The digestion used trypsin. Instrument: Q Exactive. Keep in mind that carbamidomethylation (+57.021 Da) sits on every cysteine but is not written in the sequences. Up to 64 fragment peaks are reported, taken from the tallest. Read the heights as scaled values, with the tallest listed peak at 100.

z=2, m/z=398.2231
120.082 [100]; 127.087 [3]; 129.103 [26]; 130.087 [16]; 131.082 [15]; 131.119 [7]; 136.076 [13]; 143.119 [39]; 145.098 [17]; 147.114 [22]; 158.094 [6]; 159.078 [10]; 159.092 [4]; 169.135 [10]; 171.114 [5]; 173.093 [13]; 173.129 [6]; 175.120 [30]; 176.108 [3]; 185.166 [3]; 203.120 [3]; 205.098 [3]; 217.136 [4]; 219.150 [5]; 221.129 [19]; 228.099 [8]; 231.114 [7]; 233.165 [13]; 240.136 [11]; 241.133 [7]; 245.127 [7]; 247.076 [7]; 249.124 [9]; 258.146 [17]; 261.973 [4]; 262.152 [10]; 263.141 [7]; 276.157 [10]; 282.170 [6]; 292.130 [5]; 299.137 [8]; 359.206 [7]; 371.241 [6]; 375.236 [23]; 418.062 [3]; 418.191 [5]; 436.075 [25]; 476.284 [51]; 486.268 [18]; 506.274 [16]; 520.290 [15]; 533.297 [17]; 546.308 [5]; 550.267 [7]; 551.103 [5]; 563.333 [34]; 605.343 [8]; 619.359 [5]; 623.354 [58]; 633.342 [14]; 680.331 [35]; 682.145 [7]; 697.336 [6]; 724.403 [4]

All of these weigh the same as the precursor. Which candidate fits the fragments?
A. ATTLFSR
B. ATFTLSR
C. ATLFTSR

Option: B; peptide: ATFTLSR.

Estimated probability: 0.99
Assignments: 120.082: F immonium, 145.098: a2, 158.094: y1-NH3, 173.093: b2, 175.120: y1, 245.127: y2-NH3, 262.152: y2, 375.236: y3, 476.284: y4, 605.343: y5-H2O, 623.354: y5, 724.403: y6